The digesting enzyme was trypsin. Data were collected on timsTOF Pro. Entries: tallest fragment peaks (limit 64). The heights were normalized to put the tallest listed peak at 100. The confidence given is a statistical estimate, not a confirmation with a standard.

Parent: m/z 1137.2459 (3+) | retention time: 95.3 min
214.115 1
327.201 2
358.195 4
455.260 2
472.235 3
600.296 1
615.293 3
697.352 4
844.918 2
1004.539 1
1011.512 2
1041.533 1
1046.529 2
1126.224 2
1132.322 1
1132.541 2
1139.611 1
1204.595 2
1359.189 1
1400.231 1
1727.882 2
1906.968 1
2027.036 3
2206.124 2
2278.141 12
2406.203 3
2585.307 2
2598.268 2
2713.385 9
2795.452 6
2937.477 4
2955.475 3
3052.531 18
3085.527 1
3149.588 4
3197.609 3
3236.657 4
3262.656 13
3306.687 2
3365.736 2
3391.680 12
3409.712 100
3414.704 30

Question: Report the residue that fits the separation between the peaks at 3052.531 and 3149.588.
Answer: The separation is 97.057, consistent with proline (P) at residue mass 97.053.

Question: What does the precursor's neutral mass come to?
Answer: 3408.716 Da, obtained as 3 × (m/z − 1.00728).

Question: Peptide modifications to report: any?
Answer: Yes, carbamidomethylation on C5 and carbamidomethylation on C9.

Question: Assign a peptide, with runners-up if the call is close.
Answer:
* VNIQC[Carbamidomethyl]PIEC[Carbamidomethyl]LRPELLADALAEGHIPQNPLE | 99%

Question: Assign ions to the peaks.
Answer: 214.115 is b2 | 327.201 is b3 | 358.195 is y3 | 455.260 is b4 | 472.235 is y4 | 600.296 is y5 | 615.293 is b5 | 697.352 is y6 | 1011.512 is b17 2+ | 1139.611 is y21-H2O 2+ | 1204.595 is y11 | 1906.968 is b16 | 2027.036 is y19 | 2206.124 is b19 | 2406.203 is b21 | 2585.307 is y23 | 2713.385 is b24 | 2795.452 is y25 | 2937.477 is y26-H2O | 2955.475 is y26 | 3052.531 is b27 | 3149.588 is b28 | 3262.656 is b29 | 3409.712 is prec

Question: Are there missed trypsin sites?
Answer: There are none.

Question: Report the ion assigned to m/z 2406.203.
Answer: Ion b21 is the peak at m/z 2406.203: the first 21 residues (VNIQCPIECLRPELLADALAE), charge 1+.

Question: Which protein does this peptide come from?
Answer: Fibronectin (LOC110528732, A0A8K9XWQ9, Oncorhynchus mykiss), residues 2463 to 2492 (not unique: other genes encoding it, 6).

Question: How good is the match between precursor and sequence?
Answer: Taking 1137.2463 as the calculated m/z, the error equals -0.3 ppm.